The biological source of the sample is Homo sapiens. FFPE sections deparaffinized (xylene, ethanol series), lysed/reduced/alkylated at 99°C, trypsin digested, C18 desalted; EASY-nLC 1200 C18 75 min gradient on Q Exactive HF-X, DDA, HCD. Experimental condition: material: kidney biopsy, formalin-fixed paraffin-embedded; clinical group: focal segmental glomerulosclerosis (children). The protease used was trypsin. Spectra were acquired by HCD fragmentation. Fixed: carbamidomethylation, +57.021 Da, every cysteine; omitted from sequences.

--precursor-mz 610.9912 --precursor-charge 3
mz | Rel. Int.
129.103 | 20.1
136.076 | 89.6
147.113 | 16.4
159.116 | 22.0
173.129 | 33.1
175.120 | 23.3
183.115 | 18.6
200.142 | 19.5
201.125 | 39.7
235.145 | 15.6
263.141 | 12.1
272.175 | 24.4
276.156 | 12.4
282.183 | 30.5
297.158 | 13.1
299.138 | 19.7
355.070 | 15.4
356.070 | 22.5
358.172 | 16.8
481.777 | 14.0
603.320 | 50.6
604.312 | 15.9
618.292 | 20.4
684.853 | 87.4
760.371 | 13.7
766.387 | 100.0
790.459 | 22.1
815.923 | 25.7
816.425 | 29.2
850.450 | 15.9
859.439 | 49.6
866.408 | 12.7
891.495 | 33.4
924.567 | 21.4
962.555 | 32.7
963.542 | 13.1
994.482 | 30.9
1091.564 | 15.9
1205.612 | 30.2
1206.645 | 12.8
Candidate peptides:
  ISVYYNEATGGK(me)YVPR: 85%
Mods: methylation on K12
Chemical formula: C84H127N21O25
Monoisotopic mass: 1829.9312 Da
Intensity explained: 70%
Cleavages seen: 10 of 15
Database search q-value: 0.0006
Source protein: Tubulin beta chain (TUBB, P07437)
Organism: Homo sapiens
Measured neutral mass: 1829.952 Da
Ions assigned: y1 175.120 | y2 272.175 | y7 790.459 | y8 891.495 | y9 962.555 | y9^2+ 481.777 | y11 1205.612 | y11^2+ 603.320 | y12^2+ 684.853 | y13^2+ 766.387 | y14^2+ 815.923 | y15^2+ 859.439 | b2 201.125 | b2-H2O 183.115 | b3-H2O 282.183 | a2 173.129 | int GK(me) 200.142 | int VY-CO 235.145 | int VY 263.141 | imm(Y) 136.076 | y14^2+ isotope 816.425